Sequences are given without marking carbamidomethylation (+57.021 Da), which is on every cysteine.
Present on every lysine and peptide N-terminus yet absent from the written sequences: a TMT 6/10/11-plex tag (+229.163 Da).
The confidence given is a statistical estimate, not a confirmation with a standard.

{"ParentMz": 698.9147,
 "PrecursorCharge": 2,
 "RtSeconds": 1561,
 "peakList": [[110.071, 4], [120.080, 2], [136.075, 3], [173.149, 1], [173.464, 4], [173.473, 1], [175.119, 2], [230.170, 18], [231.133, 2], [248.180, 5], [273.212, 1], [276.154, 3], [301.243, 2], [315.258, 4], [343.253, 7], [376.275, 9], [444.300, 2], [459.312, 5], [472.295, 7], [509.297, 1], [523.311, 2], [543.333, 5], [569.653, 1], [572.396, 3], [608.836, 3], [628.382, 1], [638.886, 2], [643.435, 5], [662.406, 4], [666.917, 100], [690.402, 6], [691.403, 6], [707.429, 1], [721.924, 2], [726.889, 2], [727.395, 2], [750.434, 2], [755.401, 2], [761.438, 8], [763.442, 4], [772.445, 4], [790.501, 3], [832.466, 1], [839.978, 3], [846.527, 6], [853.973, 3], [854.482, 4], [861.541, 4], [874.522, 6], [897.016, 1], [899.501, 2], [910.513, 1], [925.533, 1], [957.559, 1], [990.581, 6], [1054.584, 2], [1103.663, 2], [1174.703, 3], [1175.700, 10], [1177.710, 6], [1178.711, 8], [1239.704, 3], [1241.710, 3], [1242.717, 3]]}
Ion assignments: y1 at 376.275, y2 at 523.311, y4 at 707.429, y6 at 925.533, y7 at 1054.584, b1 at 343.253, b2 at 472.295, b3 at 543.333, b4 at 690.402, b5 at 761.438, b6 at 874.522, y2-CH4SO at 459.312, y3-CH4SO at 572.396, y4-CH4SO at 643.435, y5-CH4SO at 790.501, y6-CH4SO at 861.541, y7-CH4SO at 990.581, b7-CH4SO at 957.559, a1 at 315.258, a2 at 444.300, a4 at 662.406, a6 at 846.527, prec-CH4SO++ at 666.917, immonium F at 120.080, tag ion at 230.170
Peptide: IEAFAIM[+15.9949]K
Confidence in the match: confident, 99%
Molecular formula: C59[13C]8H111N11[15N]2O16S
Mass error: -3.8 ppm
Share of listed intensity explained: 66%
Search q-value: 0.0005
Taxon: Chaetomium thermophilum
Precursor neutral mass: 1395.815 Da
Order not shown by the fragments: none

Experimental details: Material from Thermochaetoides thermophila was analysed. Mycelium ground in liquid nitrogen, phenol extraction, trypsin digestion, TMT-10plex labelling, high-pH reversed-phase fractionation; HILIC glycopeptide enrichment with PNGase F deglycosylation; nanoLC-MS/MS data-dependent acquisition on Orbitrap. Proteolysis was carried out with trypsin. Tandem mass spectra were obtained on Q Exactive Plus by means of HCD fragmentation.